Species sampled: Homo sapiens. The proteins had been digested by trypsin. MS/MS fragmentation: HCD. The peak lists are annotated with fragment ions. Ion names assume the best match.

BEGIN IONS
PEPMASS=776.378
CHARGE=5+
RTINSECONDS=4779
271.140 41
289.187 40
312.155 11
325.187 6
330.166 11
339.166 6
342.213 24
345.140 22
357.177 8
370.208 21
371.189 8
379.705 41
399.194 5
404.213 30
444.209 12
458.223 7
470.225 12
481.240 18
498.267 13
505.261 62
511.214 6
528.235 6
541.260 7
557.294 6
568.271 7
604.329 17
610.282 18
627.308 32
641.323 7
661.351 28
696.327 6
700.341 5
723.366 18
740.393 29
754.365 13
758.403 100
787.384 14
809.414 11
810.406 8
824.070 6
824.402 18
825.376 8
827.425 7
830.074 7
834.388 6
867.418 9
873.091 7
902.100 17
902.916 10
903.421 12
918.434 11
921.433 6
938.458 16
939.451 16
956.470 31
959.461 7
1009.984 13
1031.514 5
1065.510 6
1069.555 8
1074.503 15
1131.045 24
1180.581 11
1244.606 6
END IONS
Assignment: no peptide assigned